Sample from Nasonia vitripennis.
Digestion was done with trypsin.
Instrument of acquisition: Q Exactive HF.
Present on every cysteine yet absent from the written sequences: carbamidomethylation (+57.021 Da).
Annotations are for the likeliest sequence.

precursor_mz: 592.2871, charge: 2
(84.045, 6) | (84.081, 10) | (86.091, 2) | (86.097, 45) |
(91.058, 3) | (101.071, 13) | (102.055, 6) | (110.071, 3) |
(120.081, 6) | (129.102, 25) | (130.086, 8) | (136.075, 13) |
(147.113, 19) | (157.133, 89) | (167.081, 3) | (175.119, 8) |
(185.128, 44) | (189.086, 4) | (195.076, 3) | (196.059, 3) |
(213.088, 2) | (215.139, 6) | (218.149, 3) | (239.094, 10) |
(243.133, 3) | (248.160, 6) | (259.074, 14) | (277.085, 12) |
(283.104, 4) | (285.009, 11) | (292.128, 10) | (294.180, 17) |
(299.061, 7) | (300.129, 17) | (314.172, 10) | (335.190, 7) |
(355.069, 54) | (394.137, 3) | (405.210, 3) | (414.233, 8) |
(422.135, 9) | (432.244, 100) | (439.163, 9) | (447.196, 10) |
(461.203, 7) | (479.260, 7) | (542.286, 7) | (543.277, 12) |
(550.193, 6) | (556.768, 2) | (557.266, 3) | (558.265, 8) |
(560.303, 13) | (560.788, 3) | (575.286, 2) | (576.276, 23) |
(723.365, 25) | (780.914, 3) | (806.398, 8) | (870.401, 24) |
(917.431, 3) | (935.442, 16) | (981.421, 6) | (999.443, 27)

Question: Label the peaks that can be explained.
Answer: {"imm. E-H2O": 84.05, "imm. K-NH3": 84.08, "imm. L/I": 86.10, "imm. Q": 101.07, "imm. E": 102.06, "y1-H2O": 129.10, "y1-NH3": 130.09, "imm. Y": 136.08, "y1": 147.11, "a2": 157.13, "b2": 185.13, "internal ST": 189.09, "internal LE-CO": 215.14, "internal LE": 243.13, "y2": 248.16, "internal EM[Oxidation]-H2O": 259.07, "internal EM[Oxidation]": 277.09, "internal YQ": 292.13, "b3": 314.17, "y3": 335.19, "y4-H2O": 414.23, "y4": 432.24, "internal M[Oxidation]YQ": 439.16, "b4": 461.20, "y5-NH3": 543.28, "y9++": 556.77, "y9++ isotope": 557.27, "y5": 560.30, "y6": 723.37, "y7-CH4SO": 806.40, "y7": 870.40, "y8-CH4SO": 935.44, "y8": 999.44}

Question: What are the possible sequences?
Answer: ALEM[Oxidation]YQPSTK
Confidence in the match: 0.99
Also possible: none